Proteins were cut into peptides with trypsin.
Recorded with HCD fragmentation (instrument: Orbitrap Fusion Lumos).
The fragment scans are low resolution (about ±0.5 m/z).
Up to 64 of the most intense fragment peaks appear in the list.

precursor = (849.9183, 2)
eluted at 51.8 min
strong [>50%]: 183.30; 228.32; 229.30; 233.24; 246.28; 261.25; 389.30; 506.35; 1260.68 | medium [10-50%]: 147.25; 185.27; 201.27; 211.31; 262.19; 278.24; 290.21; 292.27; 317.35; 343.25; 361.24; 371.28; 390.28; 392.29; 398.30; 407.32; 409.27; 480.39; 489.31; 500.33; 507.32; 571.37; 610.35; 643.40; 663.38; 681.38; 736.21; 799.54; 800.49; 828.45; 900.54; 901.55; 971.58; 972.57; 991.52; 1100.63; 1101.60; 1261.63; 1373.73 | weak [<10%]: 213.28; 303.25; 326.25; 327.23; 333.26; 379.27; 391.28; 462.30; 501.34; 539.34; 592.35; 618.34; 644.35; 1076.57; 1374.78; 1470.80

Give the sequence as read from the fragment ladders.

The precursor m/z of 849.9183 at charge 2+ translates to a neutral mass of 1697.822 Da.

For the y series, read from the C-terminus and start from water plus a proton (19.018):
y1 147.25: +128.23 = K/Q
y2 246.28: +99.03 = V
y3 317.35: +71.07 = A
y4 480.39: +163.04 = Y
y5 643.40: +163.01 = Y
y? 799.54: +156.14 = a gap that fits R, or G + V (order open)
y? 971.58: +172.04 = a gap that fits A + T, or D + G (order open)
y? 1100.63: +129.05 = E
y? 1260.68: +160.05 = C(+57.02)
y? 1373.73: +113.05 = L/I
y? 1470.80: +97.07 = P
The whole peptide (MH+) lies 228.03 above the last y ion, matching a gap that fits D + L/I, or E + V, or M + P, or N + N (order open)

So far the sequence reads <228.03>PLC[Carbamidomethyl]E<172.04><156.14>YYAV(K/Q), with masses in place of the unread parts. L = Leu or Ile.

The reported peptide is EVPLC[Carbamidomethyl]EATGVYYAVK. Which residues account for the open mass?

Gap 228.03 -> EV (228.111)
Gap 172.04 -> AT (172.085)
Gap 156.14 -> GV (156.090)
Calculated mass 1697.833 Da; observed 1697.822 Da.

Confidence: 0.90
Labelled peaks: 147.25 y1; 201.27 a2; 211.31 b2-H2O; 228.32 y2-H2O; 246.28 y2; 317.35 y3; 326.25 b3; 462.30 y4-H2O; 480.39 y4; 571.37 a5; 643.40 y5; 644.35 y5 isotope; 736.21 y13++; 799.54 y7; 800.49 y7 isotope; 900.54 y8 or b8; 971.58 y9; 972.57 y9 isotope; 1100.63 y10; 1101.60 y10 isotope; 1260.68 y11; 1261.63 y11 isotope; 1373.73 y12; 1374.78 y12 isotope; 1470.80 y13